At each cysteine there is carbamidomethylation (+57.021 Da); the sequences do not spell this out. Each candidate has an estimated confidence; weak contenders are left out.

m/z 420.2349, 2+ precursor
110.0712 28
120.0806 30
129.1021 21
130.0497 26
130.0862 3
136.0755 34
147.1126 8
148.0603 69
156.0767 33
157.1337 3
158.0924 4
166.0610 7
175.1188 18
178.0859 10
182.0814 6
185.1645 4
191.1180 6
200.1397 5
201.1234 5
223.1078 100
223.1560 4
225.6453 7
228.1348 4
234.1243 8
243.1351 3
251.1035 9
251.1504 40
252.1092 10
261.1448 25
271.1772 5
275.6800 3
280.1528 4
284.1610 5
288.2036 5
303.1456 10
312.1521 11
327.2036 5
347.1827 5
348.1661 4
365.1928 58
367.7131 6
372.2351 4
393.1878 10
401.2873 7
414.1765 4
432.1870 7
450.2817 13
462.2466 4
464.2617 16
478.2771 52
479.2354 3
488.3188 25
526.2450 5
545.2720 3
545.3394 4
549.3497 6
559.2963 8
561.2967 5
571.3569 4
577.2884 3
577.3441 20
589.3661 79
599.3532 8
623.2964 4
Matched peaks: y1 +R = 175.1188, y2 +L = 288.2036, y3 +L = 401.2873, y4 +S = 488.3188, y5 +T = 589.3661, b2 +SY = 251.1035, y1-NH3 = 158.0924, y2-NH3 = 271.1772, y5-H2O = 571.3569, y6-H2O 2+ = 367.7131, a2 = 223.1078, imm Y = 136.0755
Proposed peptide: SYTSLLR - 0.98
PTMs: none | Elemental formula: C37H62N10O12 | Calculated mass: 838.4549 Da | Mass error: +0.5 ppm | Intensity explained: 31% | Order not fixed by the main ion series: S1-Y2

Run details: Digestion was done with trypsin. Data were collected with HCD fragmentation on Orbitrap Exploris 480.